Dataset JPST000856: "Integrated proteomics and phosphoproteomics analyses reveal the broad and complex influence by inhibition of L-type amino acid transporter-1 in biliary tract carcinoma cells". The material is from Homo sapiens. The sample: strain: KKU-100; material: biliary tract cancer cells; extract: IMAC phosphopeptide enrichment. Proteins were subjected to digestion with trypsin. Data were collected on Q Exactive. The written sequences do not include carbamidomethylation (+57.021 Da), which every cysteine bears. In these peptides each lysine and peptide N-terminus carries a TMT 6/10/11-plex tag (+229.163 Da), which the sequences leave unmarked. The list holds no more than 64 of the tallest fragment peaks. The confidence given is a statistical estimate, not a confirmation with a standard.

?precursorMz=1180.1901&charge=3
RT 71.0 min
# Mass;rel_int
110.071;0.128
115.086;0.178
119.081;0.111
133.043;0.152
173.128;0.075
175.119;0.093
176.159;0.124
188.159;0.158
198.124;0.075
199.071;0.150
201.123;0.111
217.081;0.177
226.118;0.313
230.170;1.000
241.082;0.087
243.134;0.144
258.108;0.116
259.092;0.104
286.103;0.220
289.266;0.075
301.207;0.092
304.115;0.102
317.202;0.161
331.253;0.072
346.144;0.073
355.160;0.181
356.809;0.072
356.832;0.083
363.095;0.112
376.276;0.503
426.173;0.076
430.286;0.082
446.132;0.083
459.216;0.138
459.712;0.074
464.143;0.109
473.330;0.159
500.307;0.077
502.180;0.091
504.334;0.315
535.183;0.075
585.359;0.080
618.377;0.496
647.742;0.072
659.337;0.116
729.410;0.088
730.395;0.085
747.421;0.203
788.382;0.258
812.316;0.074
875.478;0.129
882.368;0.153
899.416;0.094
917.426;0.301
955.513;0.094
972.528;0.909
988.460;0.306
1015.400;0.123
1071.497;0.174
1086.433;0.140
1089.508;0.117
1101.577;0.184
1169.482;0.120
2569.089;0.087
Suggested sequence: SIS(ph)CEEATCSDTSESILEEEPQENQK
Certainty: very high, 99%
Runners-up: none close
Mods: phosphorylation on S3
Theoretical neutral mass: 3537.5418 Da
Intensity explained: 74%
Organism: Homo sapiens
Explained peaks: 376.276 is y1 +K; 504.334 is y2 +Q; 618.377 is y3 +N; 747.421 is y4 +E; 875.478 is y5 +Q; 972.528 is y6 +P; 1101.577 is y7 +E; 317.202 is b1 +S; 430.286 is b2 +I; 1015.400 is b6; 1086.433 is b7 +A; 729.410 is y4-H2O; 730.395 is y4-NH3; 955.513 is y6-NH3; 659.337 is b4-H3PO4; 788.382 is b5-H3PO4; 917.426 is b6-H3PO4; 988.460 is b7-H3PO4; 1089.508 is b8-H3PO4; 1169.482 is b8-H2O; 173.128 is SI-CO internal; 198.124 is PQ-CO internal; 199.071 is DT-H2O internal; 201.123 is SI internal; 217.081 is DT internal; 226.118 is PQ internal; 241.082 is EE-H2O internal; 243.134 is LE internal; 258.108 is QE internal; 259.092 is EE internal; 286.103 is SDT-H2O internal; 304.115 is SDT internal; 355.160 is EPQ internal; 363.095 is CSD internal; 464.143 is TCSD internal; 133.043 is C(cam) immonium; 230.170 is intact tag